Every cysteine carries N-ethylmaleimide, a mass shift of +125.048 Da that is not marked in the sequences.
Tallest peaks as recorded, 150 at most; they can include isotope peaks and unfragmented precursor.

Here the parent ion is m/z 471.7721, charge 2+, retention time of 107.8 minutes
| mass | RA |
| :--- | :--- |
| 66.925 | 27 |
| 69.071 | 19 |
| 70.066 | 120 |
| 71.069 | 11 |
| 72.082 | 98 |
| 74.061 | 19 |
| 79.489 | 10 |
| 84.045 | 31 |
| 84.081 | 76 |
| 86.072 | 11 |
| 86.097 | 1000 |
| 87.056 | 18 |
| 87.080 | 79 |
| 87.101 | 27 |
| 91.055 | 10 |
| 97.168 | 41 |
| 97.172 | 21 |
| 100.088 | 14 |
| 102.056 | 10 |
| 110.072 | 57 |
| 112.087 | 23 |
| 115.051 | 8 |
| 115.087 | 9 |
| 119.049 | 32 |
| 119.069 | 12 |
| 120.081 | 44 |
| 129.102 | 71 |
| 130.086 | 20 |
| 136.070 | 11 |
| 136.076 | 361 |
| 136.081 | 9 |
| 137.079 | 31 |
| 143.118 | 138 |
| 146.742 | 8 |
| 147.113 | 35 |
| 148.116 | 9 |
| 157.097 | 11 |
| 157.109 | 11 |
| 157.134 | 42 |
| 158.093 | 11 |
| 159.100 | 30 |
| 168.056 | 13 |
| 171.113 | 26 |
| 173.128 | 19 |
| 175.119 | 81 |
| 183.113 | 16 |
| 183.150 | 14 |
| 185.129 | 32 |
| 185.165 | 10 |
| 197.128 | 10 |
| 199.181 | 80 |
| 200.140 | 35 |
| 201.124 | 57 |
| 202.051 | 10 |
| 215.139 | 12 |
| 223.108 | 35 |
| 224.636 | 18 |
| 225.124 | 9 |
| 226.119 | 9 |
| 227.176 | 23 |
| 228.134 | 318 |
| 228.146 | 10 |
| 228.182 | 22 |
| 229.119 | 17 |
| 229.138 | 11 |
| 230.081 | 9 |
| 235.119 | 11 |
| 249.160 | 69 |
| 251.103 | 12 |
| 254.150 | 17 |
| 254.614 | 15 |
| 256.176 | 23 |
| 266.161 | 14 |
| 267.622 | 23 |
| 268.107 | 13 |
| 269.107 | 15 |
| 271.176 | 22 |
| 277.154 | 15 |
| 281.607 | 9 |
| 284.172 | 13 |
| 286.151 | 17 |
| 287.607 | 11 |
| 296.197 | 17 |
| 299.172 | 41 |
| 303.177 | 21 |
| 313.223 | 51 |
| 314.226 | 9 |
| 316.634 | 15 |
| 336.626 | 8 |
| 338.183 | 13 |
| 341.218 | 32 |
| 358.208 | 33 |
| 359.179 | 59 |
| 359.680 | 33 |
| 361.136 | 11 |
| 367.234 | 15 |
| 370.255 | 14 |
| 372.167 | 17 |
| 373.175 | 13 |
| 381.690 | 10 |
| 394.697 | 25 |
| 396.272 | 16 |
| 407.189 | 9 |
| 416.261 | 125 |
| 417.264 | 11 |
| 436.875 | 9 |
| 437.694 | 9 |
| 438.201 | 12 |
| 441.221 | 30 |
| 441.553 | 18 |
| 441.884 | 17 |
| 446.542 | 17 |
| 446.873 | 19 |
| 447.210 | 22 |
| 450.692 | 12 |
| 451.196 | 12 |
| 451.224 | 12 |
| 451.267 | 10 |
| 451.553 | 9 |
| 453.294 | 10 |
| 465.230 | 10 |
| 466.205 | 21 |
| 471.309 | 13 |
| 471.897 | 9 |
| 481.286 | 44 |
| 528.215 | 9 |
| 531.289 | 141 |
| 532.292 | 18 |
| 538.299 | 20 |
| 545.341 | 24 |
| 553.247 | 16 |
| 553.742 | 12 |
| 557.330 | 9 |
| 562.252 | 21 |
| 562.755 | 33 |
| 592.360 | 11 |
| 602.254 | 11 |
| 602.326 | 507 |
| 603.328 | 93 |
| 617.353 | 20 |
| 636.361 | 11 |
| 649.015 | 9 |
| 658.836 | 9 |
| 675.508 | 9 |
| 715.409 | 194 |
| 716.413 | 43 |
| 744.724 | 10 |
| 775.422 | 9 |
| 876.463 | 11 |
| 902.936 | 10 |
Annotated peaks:
| m/z | ion |
|---|---|
| 175.12 | y1 +R |
| 303.18 | y2 +Q |
| 416.26 | y3 +L |
| 531.29 | y4 +D |
| 602.33 | y5 +A |
| 715.41 | y6 +I |
| 358.21 | y6++ |
| 115.05 | b2 +GG |
| 228.13 | b3 +L |
| 341.22 | b4 +I |
| 157.11 | y1-H2O |
| 158.09 | y1-NH3 |
| 286.15 | y2-NH3 |
| 87.06 | a2 |
| 200.14 | a3 |
| 313.22 | a4 |
| 143.12 | internal GL-CO |
| 157.13 | internal IA-CO |
| 171.11 | internal GL |
| 185.13 | internal IA |
| 199.18 | internal LI-CO |
| 201.12 | internal DL-CO |
| 227.18 | internal LI |
| 229.12 | internal DL |
| 84.05 | Q-NH3 immonium |
| 86.10 | L/I immonium |
| 112.09 | R-NH3 immonium |
| 87.10 | L/I immonium isotope |
| 314.23 | a4 isotope |
| 417.26 | y3 isotope |
| 532.29 | y4 isotope |
| 603.33 | y5 isotope |
| 716.41 | y6 isotope |
Peptide: GGLIADLQR
Confidence in the match: 99%
Molecular formula: C40H71N13O13; Calculated mass: 941.5294 Da; Mass error: +0.2 ppm; Organism: Drosophila melanogaster; Precursor neutral mass: 941.530 Da

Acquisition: The specimen is from Drosophila melanogaster. Proteins were proteolysed with trypsin. MS2 spectra: HCD, acquired on Q Exactive Plus.